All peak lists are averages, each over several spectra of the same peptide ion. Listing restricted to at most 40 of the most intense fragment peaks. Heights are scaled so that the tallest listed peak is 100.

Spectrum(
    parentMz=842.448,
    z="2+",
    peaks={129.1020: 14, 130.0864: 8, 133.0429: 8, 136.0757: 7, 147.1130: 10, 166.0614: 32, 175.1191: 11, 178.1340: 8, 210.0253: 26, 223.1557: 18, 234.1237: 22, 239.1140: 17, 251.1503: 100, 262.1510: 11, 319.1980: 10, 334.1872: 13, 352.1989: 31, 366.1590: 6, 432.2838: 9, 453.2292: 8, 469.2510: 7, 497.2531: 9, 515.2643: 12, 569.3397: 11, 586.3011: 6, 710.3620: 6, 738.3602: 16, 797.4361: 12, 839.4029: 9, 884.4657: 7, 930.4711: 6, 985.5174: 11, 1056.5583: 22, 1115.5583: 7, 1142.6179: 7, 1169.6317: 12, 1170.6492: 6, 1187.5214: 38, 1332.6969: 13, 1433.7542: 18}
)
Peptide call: IHTFIATSPM[Oxidation]HIATK
Confidence: 0.90
Chemical formula: C76H122N20O21S
Calculated mass: 1682.8814 Da
Share of listed intensity explained: 46%
From protein: 2-isopropylmalate synthase (leuA, P09151)
Species: Escherichia coli
Order not fixed by the main ion series: I1-H2, F4-M10, A13-T14
Fragment assignments: 129.1020 [y1-H2O] | 130.0864 [y1-NH3] | 147.1130 [y1] | 223.1557 [a2] | 239.1140 [internal-HT] | 251.1503 [b2] | 319.1980 [y3] | 334.1872 [b3-H2O] | 352.1989 [b3] | 432.2838 [y4] | 569.3397 [y5] | 1115.5583 [b10] | 1332.6969 [y12] | 1433.7542 [y13]

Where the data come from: The sample analysed here came from Escherichia coli. Dissociation method: HCD.